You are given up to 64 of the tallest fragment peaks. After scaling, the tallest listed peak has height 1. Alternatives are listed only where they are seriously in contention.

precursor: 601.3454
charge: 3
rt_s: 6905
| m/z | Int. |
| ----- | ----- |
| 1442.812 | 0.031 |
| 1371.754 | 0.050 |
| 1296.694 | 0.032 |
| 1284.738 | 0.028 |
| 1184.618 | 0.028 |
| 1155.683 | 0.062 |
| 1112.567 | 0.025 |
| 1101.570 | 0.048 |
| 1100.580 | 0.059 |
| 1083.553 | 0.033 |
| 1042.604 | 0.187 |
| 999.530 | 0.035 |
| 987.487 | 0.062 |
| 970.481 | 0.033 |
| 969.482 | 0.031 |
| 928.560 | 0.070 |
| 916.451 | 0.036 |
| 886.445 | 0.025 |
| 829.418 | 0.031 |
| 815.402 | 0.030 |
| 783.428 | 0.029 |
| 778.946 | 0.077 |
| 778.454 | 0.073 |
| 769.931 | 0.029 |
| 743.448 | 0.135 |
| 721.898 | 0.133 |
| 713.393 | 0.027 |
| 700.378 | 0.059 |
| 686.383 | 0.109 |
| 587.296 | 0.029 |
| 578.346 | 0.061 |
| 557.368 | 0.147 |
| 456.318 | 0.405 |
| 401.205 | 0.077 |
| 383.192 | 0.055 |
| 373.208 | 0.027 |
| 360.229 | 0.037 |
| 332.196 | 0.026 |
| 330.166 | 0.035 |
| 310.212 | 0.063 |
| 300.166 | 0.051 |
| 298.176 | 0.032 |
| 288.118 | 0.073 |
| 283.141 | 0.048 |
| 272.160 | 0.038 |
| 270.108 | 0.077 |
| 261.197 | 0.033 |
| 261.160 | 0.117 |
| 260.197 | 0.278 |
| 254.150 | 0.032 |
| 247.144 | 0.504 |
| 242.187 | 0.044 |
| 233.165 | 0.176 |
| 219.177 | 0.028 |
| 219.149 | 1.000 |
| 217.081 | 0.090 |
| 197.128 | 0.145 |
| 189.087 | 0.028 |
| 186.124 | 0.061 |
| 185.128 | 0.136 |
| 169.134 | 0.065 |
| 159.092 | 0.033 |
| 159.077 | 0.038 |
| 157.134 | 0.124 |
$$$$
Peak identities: 260.197 y2, 456.318 y4, 557.368 y5, 743.448 y6, 928.560 y7, 1042.604 y8, 1155.683 y9, 578.346 y9++, 1284.738 y10, 1371.754 y11, 686.383 y11++, 1442.812 y12, 721.898 y12++, 778.454 y13++, 247.144 b2, 360.229 b3, 242.187 y2-H2O, 769.931 y13-NH3++, 713.393 b12-H2O++, 219.149 a2, 157.134 LA-CO internal, 159.077 AS internal, 169.134 PV-CO internal, 185.128 LA internal, 189.087 SE-CO internal, 197.128 PV internal, 217.081 SE internal, 233.165 FL-CO internal, 254.150 LAS-H2O internal, 261.160 FL internal, 270.108 ASE-H2O internal, 272.160 LAS internal, 288.118 ASE internal, 298.176 TPV internal, 300.166 NK(cam) internal, 310.212 PVI internal, 330.166 SEI internal, 332.196 FLA internal, 401.205 LASE internal, 587.296 NK(cam)WT internal, 159.092 imm. W
Top hit: VFLASEINK(cam)WTPVIK (90%)
PTMs: carbamidomethylation on K9; Calculated mass: 1801.0138 Da; Mass error: +0.3 ppm; Backbone bonds with an ion: 11 of 14; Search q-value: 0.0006; Measured neutral mass: 1801.014 Da

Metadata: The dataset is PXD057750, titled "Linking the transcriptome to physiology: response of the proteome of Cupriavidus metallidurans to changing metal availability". The sample analysed here came from Cupriavidus metallidurans CH34. Experimental condition: medium: Tris-buffered mineral salt medium with sodium gluconate. Digestion was done with trypsin. Mass spectrometer: Orbitrap Exploris 480. Fragmentation method: HCD.